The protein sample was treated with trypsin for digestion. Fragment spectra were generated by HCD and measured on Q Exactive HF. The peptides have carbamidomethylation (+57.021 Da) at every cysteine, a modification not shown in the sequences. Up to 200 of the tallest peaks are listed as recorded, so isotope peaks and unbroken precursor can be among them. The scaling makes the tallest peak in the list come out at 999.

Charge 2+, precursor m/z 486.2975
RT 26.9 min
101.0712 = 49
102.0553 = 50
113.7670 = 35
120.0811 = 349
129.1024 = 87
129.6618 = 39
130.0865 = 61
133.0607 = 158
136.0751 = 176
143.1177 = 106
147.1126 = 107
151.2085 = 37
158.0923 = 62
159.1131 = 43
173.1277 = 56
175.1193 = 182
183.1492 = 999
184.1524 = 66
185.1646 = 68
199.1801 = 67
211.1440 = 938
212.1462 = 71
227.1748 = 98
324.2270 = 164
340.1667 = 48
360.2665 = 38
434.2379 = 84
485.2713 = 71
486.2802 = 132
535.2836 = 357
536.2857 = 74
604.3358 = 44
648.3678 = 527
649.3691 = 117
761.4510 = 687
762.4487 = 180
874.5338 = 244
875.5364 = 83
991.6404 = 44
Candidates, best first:
  PLIITTSAR	confident
Modifications: none; Formula: C43H78N12O13; Theoretical neutral mass: 970.5811 Da; Share of listed intensity explained: 74%; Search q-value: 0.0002; Measured neutral mass: 970.580 Da; Residues the ladder does not order: T6-A8
Peak identities:
- y1-NH3, 158.09
- y1, 175.12
- a2, 183.15
- a2 M+1, 184.15
- int(LI-CO), 199.18
- b2, 211.14
- b2 M+1, 212.15
- int(LI), 227.17
- b3, 324.23
- y4, 434.24
- y5, 535.28
- y5 M+1, 536.29
- y6, 648.37
- y6 M+1, 649.37
- y7, 761.45
- y7 M+1, 762.45
- y8, 874.53
- y8 M+1, 875.54